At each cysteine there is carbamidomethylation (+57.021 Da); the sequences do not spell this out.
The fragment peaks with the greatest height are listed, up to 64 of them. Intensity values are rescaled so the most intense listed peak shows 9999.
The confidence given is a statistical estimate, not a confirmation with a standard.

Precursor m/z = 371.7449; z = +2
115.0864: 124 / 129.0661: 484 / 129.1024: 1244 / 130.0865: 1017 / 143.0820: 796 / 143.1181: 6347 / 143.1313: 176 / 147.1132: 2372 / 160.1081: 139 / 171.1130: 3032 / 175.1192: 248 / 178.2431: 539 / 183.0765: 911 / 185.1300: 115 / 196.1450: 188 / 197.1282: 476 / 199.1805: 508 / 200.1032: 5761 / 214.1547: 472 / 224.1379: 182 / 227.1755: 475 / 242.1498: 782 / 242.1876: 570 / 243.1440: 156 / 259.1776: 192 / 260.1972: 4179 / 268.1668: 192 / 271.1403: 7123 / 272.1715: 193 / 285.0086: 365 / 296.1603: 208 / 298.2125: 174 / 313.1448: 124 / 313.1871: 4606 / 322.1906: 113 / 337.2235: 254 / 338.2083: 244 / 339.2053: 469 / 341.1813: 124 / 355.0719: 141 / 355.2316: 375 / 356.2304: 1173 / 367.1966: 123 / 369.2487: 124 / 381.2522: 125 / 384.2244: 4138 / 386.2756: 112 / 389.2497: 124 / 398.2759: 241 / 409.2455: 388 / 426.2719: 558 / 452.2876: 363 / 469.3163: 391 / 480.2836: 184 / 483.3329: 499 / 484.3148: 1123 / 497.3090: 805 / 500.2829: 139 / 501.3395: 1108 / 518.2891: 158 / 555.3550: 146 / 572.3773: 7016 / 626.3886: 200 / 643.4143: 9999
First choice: VAAQILK
Confidence: 0.95
Runners-up: nothing close
PTMs: none; Molecular formula: C34H63N9O9; Calculated monoisotopic mass: 741.4749 Da; Precursor error: +0.5 ppm; Cleavages seen: 5 of 6; Measured neutral mass: 741.475 Da; Stretches of unproven order: Q4-I5
Peak labels:
mz,ion
147.1132,y1 +K
260.1972,y2 +L
501.3395,y4 +QI
572.3773,y5 +A
643.4143,y6 +A
171.1130,b2 +VA
242.1498,b3 +A
129.1024,y1-H2O
130.0865,y1-NH3
242.1876,y2-H2O
483.3329,y4-H2O
484.3148,y4-NH3
555.3550,y5-NH3
626.3886,y6-NH3
224.1379,b3-H2O
143.1181,a2
214.1547,a3
115.0864,int AA-CO
143.0820,int AA
199.1805,int IL-CO
200.1032,int AQ
227.1755,int IL
271.1403,int AAQ
313.1871,int AQI
355.2316,int QIL
384.2244,int AAQI
426.2719,int AQIL

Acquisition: This sample is of Moorella thermoacetica ATCC 39073 origin. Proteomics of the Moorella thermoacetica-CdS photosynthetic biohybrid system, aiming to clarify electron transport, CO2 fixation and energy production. Conditions of this sample: strain: ATCC 39073. Digestion was done with trypsin. Mass spectrometer Orbitrap Fusion Lumos, fragmentation HCD.